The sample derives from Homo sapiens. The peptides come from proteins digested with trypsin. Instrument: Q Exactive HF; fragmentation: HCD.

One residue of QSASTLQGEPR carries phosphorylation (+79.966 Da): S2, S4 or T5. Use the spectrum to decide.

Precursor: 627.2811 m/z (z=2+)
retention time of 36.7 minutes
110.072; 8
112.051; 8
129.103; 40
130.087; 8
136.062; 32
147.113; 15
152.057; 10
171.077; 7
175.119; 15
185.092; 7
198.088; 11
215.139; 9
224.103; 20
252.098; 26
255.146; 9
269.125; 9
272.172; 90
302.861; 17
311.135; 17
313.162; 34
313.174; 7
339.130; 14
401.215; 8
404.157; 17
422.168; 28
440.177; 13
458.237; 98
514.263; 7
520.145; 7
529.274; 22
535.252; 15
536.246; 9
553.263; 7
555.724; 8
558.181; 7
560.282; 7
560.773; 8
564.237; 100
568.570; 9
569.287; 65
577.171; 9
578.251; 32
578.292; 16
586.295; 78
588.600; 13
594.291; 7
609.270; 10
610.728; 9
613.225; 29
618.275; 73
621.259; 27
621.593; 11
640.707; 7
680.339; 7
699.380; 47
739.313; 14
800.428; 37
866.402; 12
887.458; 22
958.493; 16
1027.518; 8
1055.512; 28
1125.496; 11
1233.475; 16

The modification is assigned to S2: QS(ph)ASTLQGEPR. The modification must be on S2, not on S4, to fit y8 at 887.458 and y9 at 958.493. y7 at 800.428, y8 at 887.458 and y9 at 958.493: consistent with S2, not with T5.

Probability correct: 0.99
Fragment matches: 175.119 [y1], 198.088 [b2-98], 215.139 [internal TL], 255.146 [y2-17], 269.125 [b3-98], 272.172 [y2], 401.215 [y3], 458.237 [y4], 514.263 [y10-98^2+], 578.292 [precursor-98^2+], 586.295 [y5], 618.275 [precursor-18^2+], 699.380 [y6], 800.428 [y7], 887.458 [y8], 958.493 [y9], 1027.518 [y10-98], 1125.496 [y10]